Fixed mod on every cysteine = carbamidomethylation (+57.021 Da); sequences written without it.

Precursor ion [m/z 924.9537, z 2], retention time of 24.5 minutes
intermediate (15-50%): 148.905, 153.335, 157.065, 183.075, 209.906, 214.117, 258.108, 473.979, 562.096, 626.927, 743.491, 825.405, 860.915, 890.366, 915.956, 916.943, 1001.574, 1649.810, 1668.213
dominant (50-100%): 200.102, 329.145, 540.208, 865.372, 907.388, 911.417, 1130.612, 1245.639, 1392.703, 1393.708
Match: AQEQFDEEEARKLQK (prob. 0.99)
Modified residues: none
Formula: C78H125N23O29
Monoisotopic mass: 1847.9014 Da
Error: -4.6 ppm
Intensity explained: 53%
Bond coverage: 7 of 14
From protein: Signal recognition particle protein (ffh, A5FNE4)
Residues: 306-320
Measured neutral mass: 1847.893 Da
Assignments: {"183.08": "b2-NH3", "200.10": "b2", "258.11": "internal QE", "329.15": "b3", "743.49": "y6", "825.41": "y13 2+", "915.96": "precursor-H2O 2+", "1001.57": "y8", "1130.61": "y9", "1245.64": "y10", "1392.70": "y11", "1393.71": "y11 M+1", "1649.81": "y13"}

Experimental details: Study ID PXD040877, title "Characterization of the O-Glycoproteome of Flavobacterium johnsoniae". In terms of species, the sample is from Flavobacterium johnsoniae UW101. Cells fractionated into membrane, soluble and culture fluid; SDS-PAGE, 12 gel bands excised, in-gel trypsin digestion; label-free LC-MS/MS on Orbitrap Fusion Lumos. Recorded for this sample: strain: UW101; extract: SDS-PAGE gel bands, trypsin digest. Enzyme: trypsin. The instrument used was Orbitrap Fusion Lumos.